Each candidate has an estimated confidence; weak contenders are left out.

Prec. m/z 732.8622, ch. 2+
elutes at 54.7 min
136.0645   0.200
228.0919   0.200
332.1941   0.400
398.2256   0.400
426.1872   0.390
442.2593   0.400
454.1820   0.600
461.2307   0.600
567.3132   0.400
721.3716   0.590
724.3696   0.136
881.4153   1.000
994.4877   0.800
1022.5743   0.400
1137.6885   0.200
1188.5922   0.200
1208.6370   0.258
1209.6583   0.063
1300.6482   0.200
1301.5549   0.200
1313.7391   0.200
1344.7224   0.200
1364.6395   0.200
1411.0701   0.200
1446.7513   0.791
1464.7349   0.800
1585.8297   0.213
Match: QQDVLC[Carbamidomethyl]FLEANK
Chance of being right: 99%
Modified residues: carbamidomethylation on C6; Chemical formula: C63H101N17O21S; Monoisotopic mass: 1463.7079 Da; Precursor mass error: +1.4 ppm; Intensity explained: 47%; Bonds covered: 6 of 11; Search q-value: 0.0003
Fragment matches: 881.42 -> y7, 994.49 -> y8, 454.18 -> b4-NH3, 461.23 -> y4, 721.37 -> y6, 332.19 -> y3, 1208.64 -> y10, 1300.65 -> b11-H2O, 1301.55 -> b11-NH3, 724.37 -> parent-NH3²⁺, 1209.66 -> y10 13C

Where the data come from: Proteolysis: trypsin.